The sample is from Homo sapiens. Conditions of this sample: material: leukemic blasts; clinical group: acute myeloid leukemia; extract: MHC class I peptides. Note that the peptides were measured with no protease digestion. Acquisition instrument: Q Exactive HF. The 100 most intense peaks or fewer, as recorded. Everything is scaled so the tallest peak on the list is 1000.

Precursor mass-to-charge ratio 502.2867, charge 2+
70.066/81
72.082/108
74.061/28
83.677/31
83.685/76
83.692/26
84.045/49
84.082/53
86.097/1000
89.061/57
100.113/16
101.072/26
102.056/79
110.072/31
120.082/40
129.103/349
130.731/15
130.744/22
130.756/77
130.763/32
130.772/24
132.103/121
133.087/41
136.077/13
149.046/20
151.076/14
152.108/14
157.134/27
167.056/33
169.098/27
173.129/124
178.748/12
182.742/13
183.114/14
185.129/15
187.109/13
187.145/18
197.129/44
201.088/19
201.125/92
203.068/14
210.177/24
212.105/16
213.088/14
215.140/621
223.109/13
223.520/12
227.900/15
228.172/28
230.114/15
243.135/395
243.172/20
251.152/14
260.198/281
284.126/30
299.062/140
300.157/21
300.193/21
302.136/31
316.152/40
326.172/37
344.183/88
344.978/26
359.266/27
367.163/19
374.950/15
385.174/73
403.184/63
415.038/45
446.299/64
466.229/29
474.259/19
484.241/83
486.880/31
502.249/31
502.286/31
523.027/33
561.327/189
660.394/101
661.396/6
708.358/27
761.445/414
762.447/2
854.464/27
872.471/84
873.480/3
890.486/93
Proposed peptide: LETVDSVKL
Conf.: 0.99
Mods: none
Explained intensity: 70%
Backbone bonds with an ion: 8 of 8
Source protein: Pyridoxal phosphate homeostasis protein (PLPBP, O94903)
Organism: Homo sapiens
Observed mass: 1002.559 Da
Assigned peaks: 72.082 = immonium V, 74.061 = immonium T, 84.045 = immonium E-H2O, 84.082 = immonium K-NH3, 86.097 = immonium L/I, 102.056 = immonium E, 132.103 = y1, 169.098 = int SV-H2O, 173.129 = int TV-CO, 183.114 = int TV-H2O, 187.109 = int SV, 201.125 = int TV, 203.068 = int DS, 215.140 = a2, 228.172 = int VK, 243.135 = b2, 243.172 = y2-NH3, 260.198 = y2, 284.126 = int VDS-H2O, 302.136 = int VDS, 316.152 = int TVD, 326.172 = b3-H2O, 344.183 = b3, 359.266 = y3, 403.184 = int TVDS, 446.299 = y4, 502.286 = p^2, 561.327 = y5, 660.394 = y6, 661.396 = y6 iso1, 761.445 = y7, 762.447 = y7 iso1, 854.464 = b8-H2O, 872.471 = b8, 873.480 = b8 iso1, 890.486 = y8